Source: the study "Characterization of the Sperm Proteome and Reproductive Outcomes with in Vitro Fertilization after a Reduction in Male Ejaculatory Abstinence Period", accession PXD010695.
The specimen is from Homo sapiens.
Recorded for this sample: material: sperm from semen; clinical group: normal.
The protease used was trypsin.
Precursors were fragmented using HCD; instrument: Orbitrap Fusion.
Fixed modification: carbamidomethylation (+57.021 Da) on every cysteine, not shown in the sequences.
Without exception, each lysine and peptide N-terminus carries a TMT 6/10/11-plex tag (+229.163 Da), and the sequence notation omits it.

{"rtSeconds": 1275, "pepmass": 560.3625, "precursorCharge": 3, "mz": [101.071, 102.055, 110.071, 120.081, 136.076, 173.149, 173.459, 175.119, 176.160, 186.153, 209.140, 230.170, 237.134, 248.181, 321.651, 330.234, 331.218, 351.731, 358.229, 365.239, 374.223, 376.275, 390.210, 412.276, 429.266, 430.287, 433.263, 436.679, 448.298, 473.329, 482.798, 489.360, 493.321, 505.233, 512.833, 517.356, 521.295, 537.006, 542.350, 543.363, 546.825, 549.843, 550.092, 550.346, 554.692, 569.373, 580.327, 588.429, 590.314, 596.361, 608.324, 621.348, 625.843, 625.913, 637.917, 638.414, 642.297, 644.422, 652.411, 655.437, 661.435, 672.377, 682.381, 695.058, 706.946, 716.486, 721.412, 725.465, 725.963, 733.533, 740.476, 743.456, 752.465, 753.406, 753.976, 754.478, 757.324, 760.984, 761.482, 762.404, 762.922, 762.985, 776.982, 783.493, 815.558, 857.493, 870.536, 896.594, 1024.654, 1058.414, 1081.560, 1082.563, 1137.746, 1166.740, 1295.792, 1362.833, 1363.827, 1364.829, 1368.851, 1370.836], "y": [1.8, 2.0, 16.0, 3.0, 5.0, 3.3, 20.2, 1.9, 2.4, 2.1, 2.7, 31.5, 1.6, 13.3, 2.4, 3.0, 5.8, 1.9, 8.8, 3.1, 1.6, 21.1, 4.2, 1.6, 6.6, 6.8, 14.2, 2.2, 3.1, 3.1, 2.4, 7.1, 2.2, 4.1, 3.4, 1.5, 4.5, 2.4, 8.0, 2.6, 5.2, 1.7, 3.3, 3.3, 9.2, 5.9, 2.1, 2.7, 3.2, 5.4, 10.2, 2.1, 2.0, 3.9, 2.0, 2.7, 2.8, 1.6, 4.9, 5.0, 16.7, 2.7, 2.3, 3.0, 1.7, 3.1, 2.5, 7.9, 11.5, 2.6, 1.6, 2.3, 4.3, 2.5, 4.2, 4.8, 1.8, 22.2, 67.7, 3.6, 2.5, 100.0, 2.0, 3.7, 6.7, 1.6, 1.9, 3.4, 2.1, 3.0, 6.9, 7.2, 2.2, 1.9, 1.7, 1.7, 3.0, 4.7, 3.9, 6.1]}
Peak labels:
y1 +K	376.275
y2 +K	733.533
y3 +Y	896.594
y4 +Q	1024.654
y4^2	512.833
y5 +L	1137.746
y5^2	569.373
y6^2 +L	625.913
y7^2 +A	661.435
b1 +Q	358.229
b2 +A	429.266
b3 +L	542.350
b4 +L	655.437
b5 +Q	783.493
b7^2 +YK	652.411
b4-17	638.414
a1	330.234
precursor-17^3	554.692
immonium Q	101.071
immonium Y	136.076
tag ion	230.170
Candidate: QALLQYKK (0.90)
Molecular formula: C70[13C]12H138N15[15N]3O18 | Precursor mass error: -5.6 ppm | Share of listed intensity explained: 23% | Bond coverage: 7 of 7 | Organism: Homo sapiens | Residues the ladder does not order: none